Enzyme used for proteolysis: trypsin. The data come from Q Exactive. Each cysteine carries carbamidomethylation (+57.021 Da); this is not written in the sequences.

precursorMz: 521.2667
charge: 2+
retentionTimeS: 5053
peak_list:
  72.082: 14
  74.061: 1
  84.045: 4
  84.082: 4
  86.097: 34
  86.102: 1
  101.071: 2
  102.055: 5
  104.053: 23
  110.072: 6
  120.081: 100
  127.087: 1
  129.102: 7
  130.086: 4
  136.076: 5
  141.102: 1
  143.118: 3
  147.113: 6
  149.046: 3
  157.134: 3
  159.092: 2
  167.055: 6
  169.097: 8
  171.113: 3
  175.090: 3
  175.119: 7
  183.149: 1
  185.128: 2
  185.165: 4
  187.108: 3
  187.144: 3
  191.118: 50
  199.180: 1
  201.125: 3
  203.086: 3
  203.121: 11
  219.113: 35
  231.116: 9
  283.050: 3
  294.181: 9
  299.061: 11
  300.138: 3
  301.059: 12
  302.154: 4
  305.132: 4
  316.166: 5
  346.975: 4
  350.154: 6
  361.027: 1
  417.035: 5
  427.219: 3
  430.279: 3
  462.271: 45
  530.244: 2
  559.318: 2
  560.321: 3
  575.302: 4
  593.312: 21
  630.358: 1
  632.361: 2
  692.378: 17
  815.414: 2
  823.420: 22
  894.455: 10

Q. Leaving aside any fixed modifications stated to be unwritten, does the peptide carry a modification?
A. No.

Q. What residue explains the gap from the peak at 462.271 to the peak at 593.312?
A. With a residue mass of 131.040, methionine (M) matches the gap of 131.041.

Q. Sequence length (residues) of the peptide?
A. Residue count: 9.

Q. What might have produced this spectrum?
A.
1) FAMVMPAFK (prob. 99%)

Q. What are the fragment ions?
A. imm. V = 72.082 | imm. K-NH3 = 84.082 | imm. M = 104.053 | imm. F = 120.081 | y1-H2O+ = 129.102 | y1-NH3+ = 130.086 | int PA-CO = 141.102 | y1+ = 147.113 | int PA = 169.097 | int AM-CO = 175.090 | a2+ = 191.118 | int AM = 203.086 | int MV-CO = 203.121 | b2+ = 219.113 | int MV = 231.116 | y2+ = 294.181 | int MPA = 300.138 | int AMV = 302.154 | int PAF = 316.166 | b3+ = 350.154 | y4+ = 462.271 | y5+ = 593.312 | y6+ = 692.378 | y7+ = 823.420 | y8+ = 894.455

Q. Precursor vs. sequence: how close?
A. The calculated m/z comes out at 521.2666, for an error of +0.1 ppm.

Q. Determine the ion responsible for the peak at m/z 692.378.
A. m/z: 692.378 | Ion: y6+ | Description: the last 6 residues (VMPAFK), charge 1+

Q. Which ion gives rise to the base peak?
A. The annotation at m/z 120.081 is imm. F, which stands for the immonium ion of phenylalanine.